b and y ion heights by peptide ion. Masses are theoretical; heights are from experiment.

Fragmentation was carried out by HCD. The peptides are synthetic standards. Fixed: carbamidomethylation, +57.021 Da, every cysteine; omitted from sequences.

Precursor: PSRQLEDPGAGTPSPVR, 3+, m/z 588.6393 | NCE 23
185.092	1	b2
278.166	29	y5++
328.690	6	y6++
356.193	6	b6++
371.240	3	y3
413.706	39	b7++
458.272	3	y4
462.233	5	b8++
469.756	53	y10++
490.743	19	b9++
526.262	49	b10++
527.270	9	y11++
554.773	21	b11++
555.325	100	y5
605.297	70	b12++
656.373	9	y6
711.378	9	b6
713.394	42	y7
784.431	8	y8
826.405	47	b7
833.929	1	y16++
841.453	8	y9
938.505	16	y10
980.480	3	b9
1051.517	6	b10
1108.538	4	b11
1209.586	7	b12

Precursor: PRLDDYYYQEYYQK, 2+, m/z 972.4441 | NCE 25
147.113	18	y1
275.171	43	y2
438.235	47	y3
482.272	35	b4
597.299	100	b5
601.298	47	y4
672.299	43	b10++
753.830	23	b11++
858.399	16	y6
899.391	45	b13++
923.426	33	b7
1021.463	16	y7
1086.489	26	b8
1214.548	24	b9
1343.590	70	b10
1347.589	58	y9
1462.616	33	y10
1506.654	51	b11
1669.717	71	b12
1797.776	24	b13

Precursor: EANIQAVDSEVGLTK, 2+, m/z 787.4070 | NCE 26
147.113	11	y1
201.087	7	b2
248.160	13	y2
315.130	75	b3
418.266	23	y4
428.214	28	b4
517.334	10	y5
556.273	11	b5
627.310	12	b6
630.346	13	y12++
726.378	9	b7
733.409	22	y7
848.436	60	y8
947.504	66	y9
1018.542	100	y10
1146.600	88	y11
1156.548	5	b11
1259.684	20	y12

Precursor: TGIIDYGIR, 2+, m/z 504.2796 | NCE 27
159.076	12	b2
175.119	3	y1
272.160	36	b3
345.224	8	y3
368.703	3	y6++
385.245	3	b4
425.245	5	y7++
500.271	2	b5
508.288	29	y4
623.315	66	y5
736.399	100	y6
849.483	11	y7
906.504	9	y8